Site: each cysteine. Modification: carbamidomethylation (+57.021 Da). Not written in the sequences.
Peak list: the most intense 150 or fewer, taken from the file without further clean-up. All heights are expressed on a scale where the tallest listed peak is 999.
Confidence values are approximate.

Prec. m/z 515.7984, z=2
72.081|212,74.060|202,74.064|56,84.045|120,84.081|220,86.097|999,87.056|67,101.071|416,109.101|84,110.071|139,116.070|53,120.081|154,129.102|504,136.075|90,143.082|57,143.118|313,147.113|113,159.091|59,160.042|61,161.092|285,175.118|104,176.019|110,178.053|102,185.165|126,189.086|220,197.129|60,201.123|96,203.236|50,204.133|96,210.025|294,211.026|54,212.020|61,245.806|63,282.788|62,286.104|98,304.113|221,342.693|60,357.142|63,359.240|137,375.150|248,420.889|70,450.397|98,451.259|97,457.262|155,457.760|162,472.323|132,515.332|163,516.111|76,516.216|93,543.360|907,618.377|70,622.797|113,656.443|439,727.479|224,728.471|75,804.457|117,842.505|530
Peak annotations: 74.060 = a1+ | 86.097 = immonium L/I | 161.092 = a2+ | 175.118 = y1+ | 189.086 = b2+ | 286.104 = b3-H2O+ | 304.113 = b3+ | 357.142 = b4-H2O+ | 359.240 = y3+ | 375.150 = b4+ | 472.323 = y4+ | 543.360 = y5+ | 656.443 = y6+ | 727.479 = y7+ | 842.505 = y8+
Peptide call: TSDAIALALR
How sure: high, 99%
Theoretical neutral mass: 1029.5819 Da
Precursor error: +0.4 ppm
Bond coverage: 7 of 9

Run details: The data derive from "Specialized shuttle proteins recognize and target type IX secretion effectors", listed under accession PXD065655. The material is from Flavobacterium johnsoniae. Experimental condition: strain: CJ1827 (streptomycin-resistant derivative of ATCC 17061); material: cell lysate; medium: Casitone Yeast Extract (CYE); extract: anti-GFP co-immunoprecipitation after DSSO cross-linking. The digesting enzyme was trypsin. MS used: Q Exactive Plus. Fragment peaks have been charge-reduced to 1+ wherever their charge could be determined.